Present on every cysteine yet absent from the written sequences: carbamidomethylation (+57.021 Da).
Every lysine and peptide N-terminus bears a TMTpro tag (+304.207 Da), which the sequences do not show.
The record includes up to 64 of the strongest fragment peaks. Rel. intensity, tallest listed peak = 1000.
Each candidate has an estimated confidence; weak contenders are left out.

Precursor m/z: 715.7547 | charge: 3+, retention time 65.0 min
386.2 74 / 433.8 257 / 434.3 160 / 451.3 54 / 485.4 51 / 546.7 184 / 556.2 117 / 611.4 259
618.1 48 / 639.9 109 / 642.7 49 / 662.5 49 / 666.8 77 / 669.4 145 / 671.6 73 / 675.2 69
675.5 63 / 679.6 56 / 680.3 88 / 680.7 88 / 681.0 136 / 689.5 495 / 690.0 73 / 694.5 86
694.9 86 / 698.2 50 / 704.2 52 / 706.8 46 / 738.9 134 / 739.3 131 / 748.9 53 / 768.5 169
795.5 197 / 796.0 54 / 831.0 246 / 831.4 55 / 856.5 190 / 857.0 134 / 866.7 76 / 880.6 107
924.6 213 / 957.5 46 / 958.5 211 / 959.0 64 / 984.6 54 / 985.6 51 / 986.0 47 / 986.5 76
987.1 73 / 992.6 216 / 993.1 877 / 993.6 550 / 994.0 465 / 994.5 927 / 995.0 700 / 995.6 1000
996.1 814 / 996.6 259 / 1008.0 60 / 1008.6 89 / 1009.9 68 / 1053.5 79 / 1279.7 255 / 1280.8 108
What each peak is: 386.2 y_4, 485.4 y_5, 556.2 y_6, 669.4 y_7, 768.5 y_8, 924.6 y_10, 1053.5 y_11, 1279.7 y_13, 856.5 y_14++, 866.7 b_2, 433.8 b_2++, 611.4 b_5++, 639.9 b_6++, 689.5 b_7++, 738.9 b_8++, 795.5 b_9++, 831.0 b_10++, 880.6 b_11++, 957.5 b_13++, 986.0 b_14++, 680.3 b_7-H2O++, 434.3 b_1 or y_9++, 1280.8 y_13 isotope
Sequences that fit:
1) EKPQ[Deamidated]EGVVLAVGPGR (95%)
Formula: C83[13C]14H163N21[15N]4O28
Calculated mass: 2144.2450 Da
Precursor error: -1.3 ppm
Explained intensity: 30%
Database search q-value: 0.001
Order not fixed by the main ion series: P3-Q4, G12-P13

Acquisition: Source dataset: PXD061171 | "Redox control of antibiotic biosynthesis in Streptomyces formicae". In terms of species, the sample is from Streptomyces formicae. Conditions of this sample: material: whole-cell biomass; medium: SFM agar; time: 5 days growth. Digestion: trypsin. Acquisition: CID on Orbitrap Eclipse. Fragment masses are of low resolution, good to about 0.5 m/z.